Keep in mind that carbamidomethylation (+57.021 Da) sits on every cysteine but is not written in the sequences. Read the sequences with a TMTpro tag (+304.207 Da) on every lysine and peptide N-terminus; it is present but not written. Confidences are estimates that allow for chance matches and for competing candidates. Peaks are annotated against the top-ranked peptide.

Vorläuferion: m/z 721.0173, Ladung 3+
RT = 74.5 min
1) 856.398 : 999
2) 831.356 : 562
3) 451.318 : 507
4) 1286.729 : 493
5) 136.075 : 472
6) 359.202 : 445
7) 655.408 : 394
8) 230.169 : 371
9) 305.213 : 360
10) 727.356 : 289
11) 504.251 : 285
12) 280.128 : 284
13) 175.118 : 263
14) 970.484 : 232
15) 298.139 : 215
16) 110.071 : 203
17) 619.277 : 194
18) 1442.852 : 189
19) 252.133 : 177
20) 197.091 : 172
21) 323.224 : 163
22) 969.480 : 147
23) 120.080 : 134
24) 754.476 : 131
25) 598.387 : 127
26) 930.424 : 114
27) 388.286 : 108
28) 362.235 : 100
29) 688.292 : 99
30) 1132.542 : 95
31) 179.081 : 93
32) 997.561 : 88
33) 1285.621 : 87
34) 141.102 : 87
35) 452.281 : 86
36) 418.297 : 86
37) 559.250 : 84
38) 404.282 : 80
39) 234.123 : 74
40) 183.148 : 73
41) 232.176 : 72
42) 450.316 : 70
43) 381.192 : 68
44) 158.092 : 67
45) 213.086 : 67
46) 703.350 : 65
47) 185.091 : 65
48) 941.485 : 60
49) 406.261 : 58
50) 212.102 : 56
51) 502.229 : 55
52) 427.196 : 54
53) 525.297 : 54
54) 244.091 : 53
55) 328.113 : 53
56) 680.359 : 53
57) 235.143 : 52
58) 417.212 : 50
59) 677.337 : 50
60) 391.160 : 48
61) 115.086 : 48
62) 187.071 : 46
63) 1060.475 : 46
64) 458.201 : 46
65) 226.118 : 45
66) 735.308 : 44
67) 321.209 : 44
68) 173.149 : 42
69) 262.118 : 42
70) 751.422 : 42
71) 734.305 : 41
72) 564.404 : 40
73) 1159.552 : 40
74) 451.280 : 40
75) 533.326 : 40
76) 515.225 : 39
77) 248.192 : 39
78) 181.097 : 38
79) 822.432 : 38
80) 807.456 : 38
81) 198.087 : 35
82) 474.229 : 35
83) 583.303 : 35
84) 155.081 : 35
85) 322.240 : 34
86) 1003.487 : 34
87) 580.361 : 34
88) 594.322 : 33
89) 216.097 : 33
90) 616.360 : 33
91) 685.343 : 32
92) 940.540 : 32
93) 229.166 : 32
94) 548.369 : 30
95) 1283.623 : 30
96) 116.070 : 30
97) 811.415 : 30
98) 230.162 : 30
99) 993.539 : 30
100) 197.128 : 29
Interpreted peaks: 136.075 = immonium Y; 158.092 = y1-NH3; 175.118 = y1; 305.213 = cleaved tag; 328.113 = int PDD; 362.235 = b1; 504.251 = y4; 525.297 = b2; 594.322 = b3-H2O; 619.277 = y5; 727.356 = b4; 734.305 = y6; 831.356 = y7; 856.398 = b5; 930.424 = y8; 941.485 = a6; 969.480 = b6; 1132.542 = b7
Interpretation: GYSDEIYVVPDDSQNR
Match probability: 99%
PTMs: only the fixed ones | Error: +0.2 ppm | Cleavages seen: 12 of 15 | Protein: Rho GTPase-activating protein 5 (Arhgap5, P97393) | Position in protein: 1103-1118 | Organism: Mus musculus | Observed mass: 2160.030 Da

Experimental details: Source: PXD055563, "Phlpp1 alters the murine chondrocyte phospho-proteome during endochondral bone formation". Taxonomy: Mus musculus. Sample conditions: material: chondrocytes; extract: total protein (unenriched); fraction: 12. Proteins were proteolysed with trypsin. Spectra from Orbitrap Fusion Lumos.